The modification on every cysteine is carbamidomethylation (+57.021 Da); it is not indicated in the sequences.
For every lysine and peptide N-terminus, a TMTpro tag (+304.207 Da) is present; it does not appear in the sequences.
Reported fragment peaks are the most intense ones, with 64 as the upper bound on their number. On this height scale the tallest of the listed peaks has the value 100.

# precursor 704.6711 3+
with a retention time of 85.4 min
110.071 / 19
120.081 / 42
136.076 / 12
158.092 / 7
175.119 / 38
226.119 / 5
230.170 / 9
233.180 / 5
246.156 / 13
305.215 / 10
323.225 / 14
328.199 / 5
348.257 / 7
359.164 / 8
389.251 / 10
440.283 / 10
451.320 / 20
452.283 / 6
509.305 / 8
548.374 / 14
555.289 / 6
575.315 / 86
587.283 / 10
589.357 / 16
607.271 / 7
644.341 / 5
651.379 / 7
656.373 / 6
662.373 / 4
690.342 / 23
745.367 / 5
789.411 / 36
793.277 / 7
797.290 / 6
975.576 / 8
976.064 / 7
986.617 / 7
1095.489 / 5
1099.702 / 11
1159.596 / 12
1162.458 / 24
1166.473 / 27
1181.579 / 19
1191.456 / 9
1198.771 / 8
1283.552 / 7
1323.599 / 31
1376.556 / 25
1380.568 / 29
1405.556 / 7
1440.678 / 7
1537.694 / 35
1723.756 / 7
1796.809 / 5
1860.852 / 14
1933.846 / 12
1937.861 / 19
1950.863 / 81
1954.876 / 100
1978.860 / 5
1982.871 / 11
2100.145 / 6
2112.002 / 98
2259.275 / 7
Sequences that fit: {"GFFCDAALDVDGETLR with a sodium ion in place of a proton (+21.982 Da); the site is not settled": "90%"}
Taxon: Rattus norvegicus
Assignments: 120.081 [immonium F]; 158.092 [y1-NH3]; 175.119 [y1]; 305.215 [tag ion]; 389.251 [y3]; 509.305 [b2]; 575.315 [y5]; 656.373 [b3]; 690.342 [y6]; 789.411 [y7]; 1095.489 [b7]; 1159.596 [y11]; 1323.599 [b9]; 1537.694 [b11]; 1723.756 [b13]; 2112.002 [prec]

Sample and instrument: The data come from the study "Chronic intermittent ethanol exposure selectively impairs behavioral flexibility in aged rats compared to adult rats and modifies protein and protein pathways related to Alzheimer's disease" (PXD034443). The biological material was derived from Rattus norvegicus. Conditions of this sample: material: hippocampus; time: aged (70 weeks old at start); tmt mix: ethanol gavage and water gavage rats; fraction: 20. Protein digestion was performed with trypsin. Run on Q Exactive HF.